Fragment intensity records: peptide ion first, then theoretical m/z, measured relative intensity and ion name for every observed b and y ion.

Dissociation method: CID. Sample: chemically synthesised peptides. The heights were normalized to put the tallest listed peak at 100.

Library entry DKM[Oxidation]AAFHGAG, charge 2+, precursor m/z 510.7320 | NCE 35
204.098 4 y(3)
244.129 23 b(2)
341.157 28 y(4)
389.171 3 y(8)++
391.165 11 b(3)
409.187 49 b(7)++
437.697 50 b(8)++
453.219 100 y(9)++
462.202 12 b(4)
473.216 71 b(9)++
488.225 39 y(5)
533.239 17 b(5)
559.262 23 y(6)
630.299 50 y(7)
680.307 25 b(6)
777.335 79 y(8)
817.366 20 b(7)
874.388 2 b(8)

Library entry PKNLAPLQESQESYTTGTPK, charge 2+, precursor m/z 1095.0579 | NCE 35
340.198 1 b(3)
453.282 3 b(4)
524.319 26 b(5)
604.330 6 y(6)
621.372 1 b(6)
734.456 6 b(7)
767.393 1 y(7)
793.396 1 b(14)++
833.402 3 y(15)++
843.920 2 b(15)++
854.425 5 y(8)
862.515 9 b(8)
868.921 1 y(16)++
922.955 3 b(17)++
973.479 1 b(18)++
982.484 2 y(18)++
983.468 6 y(9)
991.557 8 b(9)
1022.005 4 b(19)++
1046.531 5 y(19)++
1078.589 14 b(10)
1111.527 1 y(10)
1198.559 11 y(11)
1206.648 3 b(11)
1327.601 15 y(12)
1335.690 6 b(12)
1422.722 5 b(13)
1455.660 5 y(13)
1568.744 2 y(14)
1665.797 100 y(15)
1686.833 3 b(15)
1736.834 12 y(16)
1787.881 3 b(16)
1849.918 3 y(17)
1945.950 5 b(18)
1963.961 2 y(18)

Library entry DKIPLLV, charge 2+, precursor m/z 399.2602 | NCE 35
118.086 10 y(1)
231.170 12 y(2)
244.129 10 b(2)
284.179 3 b(5)++
340.721 35 b(6)++
341.747 3 y(6)++
344.254 2 y(3)
357.213 12 b(3)
441.307 20 y(4)
454.266 1 b(4)
554.391 21 y(5)
567.350 28 b(5)
680.434 100 b(6)
682.486 2 y(6)

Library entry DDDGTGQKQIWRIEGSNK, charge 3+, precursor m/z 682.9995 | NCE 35
231.061 3 b(2)
261.156 3 y(2)
346.088 7 b(3)
403.110 10 b(4)
405.209 21 y(4)
495.262 10 y(8)++
504.157 7 b(5)
529.741 3 b(10)++
534.252 10 y(5)
551.804 21 y(9)++
561.179 3 b(6)
615.833 28 y(10)++
622.781 3 b(11)++
647.336 24 y(6)
689.237 3 b(7)
700.831 14 b(12)++
743.910 24 y(12)++
757.373 7 b(13)++
772.421 100 y(13)++
803.437 3 y(7)
817.332 3 b(8)
821.895 24 b(14)++
822.944 45 y(14)++
850.405 14 b(15)++
851.455 65 y(15)++
893.921 28 b(16)++
908.969 45 y(16)++
945.391 7 b(9)
950.943 100 b(17)++
966.482 17 y(17)++
1058.475 7 b(10)

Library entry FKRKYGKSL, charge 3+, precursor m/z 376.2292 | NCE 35
132.102 4 y(1)
219.134 6 y(2)
276.171 2 b(2)
280.687 24 b(4)++
284.160 4 y(5)++
347.229 4 y(3)
348.208 6 y(6)++
362.219 12 b(5)++
404.250 8 y(4)
426.259 16 y(7)++
454.777 100 b(7)++
490.306 39 y(8)++
498.293 27 b(8)++
560.367 2 b(4)
567.314 8 y(5)

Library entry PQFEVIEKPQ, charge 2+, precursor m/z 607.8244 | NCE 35
226.119 55 b(2)
244.129 43 y(2)
307.679 1 y(5)++
372.224 31 y(3)
373.187 30 b(3)
486.263 2 b(8)++
495.269 2 y(8)++
501.267 54 y(4)
502.230 42 b(4)
534.790 10 b(9)++
559.298 10 y(9)++
601.298 19 b(5)
614.351 31 y(5)
713.419 46 y(6)
714.382 44 b(6)
842.462 35 y(7)
843.425 36 b(7)
971.520 29 b(8)
989.530 100 y(8)
1117.589 2 y(9)

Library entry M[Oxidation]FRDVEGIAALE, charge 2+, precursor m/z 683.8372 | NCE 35
261.145 10 y(2)
332.182 3 y(3)
397.679 2 b(6)++
403.219 11 y(4)
426.189 3 b(7)++
451.212 2 b(3)
482.731 6 b(8)++
516.303 2 y(5)
518.250 20 b(9)++
536.785 2 y(10)++
553.769 100 b(10)++
566.239 4 b(4)
573.324 5 y(6)
610.311 69 b(11)++
665.308 57 b(5)
702.367 3 y(7)
794.350 5 b(6)
801.435 3 y(8)
851.372 3 b(7)
916.462 2 y(9)
964.456 29 b(8)
1035.493 11 b(9)
1106.530 27 b(10)

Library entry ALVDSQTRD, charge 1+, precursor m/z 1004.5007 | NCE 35
391.194 1 y(3)
519.252 1 y(4)
606.284 100 y(5)
614.314 1 b(6)
715.362 2 b(7)
721.311 3 y(6)
871.463 25 b(8)

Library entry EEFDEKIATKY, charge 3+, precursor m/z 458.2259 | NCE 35
182.081 2 y(1)
241.634 20 y(4)++
259.092 1 b(2)
298.176 10 y(5)++
310.176 3 y(2)
362.224 23 y(6)++
389.666 3 b(6)++
411.224 31 y(3)
426.745 37 y(7)++
446.208 100 b(7)++
482.261 99 y(4)
484.258 59 y(8)++
521.188 5 b(4)
557.793 50 y(9)++
595.345 8 y(5)
596.298 4 b(10)++